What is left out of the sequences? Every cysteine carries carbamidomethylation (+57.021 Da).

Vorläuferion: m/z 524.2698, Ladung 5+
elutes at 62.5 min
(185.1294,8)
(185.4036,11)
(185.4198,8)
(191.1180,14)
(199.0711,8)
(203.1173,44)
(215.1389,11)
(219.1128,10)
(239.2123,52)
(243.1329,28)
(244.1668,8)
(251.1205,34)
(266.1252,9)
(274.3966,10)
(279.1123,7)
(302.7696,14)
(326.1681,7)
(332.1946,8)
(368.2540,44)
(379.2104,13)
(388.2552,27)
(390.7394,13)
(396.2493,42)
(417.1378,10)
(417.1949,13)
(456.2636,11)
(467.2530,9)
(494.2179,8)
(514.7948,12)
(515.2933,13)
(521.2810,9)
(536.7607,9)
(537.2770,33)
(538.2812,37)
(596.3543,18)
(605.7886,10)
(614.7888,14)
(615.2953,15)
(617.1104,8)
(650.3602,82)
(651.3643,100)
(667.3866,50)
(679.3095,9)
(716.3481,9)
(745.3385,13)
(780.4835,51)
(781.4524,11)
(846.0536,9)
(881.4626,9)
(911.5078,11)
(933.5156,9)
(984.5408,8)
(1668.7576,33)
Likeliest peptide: LQDGGHHIVDSSELAFMLAAHGAIK [0.90]
Modified residues: none | Molecular formula: C115H181N33O35S | Error: +0.3 ppm | Share of listed intensity explained: 35% | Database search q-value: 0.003 | Source protein: Elongation factor G, mitochondrial (mEFG1, Q9VM33) | Location: 605-629 | Organism: Drosophila melanogaster | Measured neutral mass: 2616.313 Da | Order not shown by the fragments: L1-H7, I8-D10, S11-F16, A20-H21, G22-K25
Peak assignments:
* 266.1252 = AHG internal
* 332.1946 = LAF internal
* 379.2104 = HGAI internal
* 388.2552 = y4
* 390.7394 = y8^2+
* 417.1949 = SSEL internal
* 456.2636 = y9^2+
* 521.2810 = y10-NH3^2+
* 536.7607 = b10^2+
* 596.3543 = y6
* 614.7888 = b12-H2O^2+
* 615.2953 = b12-H2O^2+ M+1
* 650.3602 = y7-NH3
* 667.3866 = y7
* 679.3095 = b13-H2O^2+
* 745.3385 = b7
* 780.4835 = y8
* 911.5078 = y9

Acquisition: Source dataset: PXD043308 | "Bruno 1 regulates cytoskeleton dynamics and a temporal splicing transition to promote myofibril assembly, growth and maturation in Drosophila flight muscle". The sample was obtained from Drosophila melanogaster. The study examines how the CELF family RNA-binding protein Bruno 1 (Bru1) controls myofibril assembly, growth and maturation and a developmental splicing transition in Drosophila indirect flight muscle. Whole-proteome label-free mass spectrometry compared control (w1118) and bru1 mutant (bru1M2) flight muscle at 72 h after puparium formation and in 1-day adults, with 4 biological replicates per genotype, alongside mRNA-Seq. Proteolytic enzyme: trypsin. MS2 spectra: HCD, acquired on Q Exactive HF.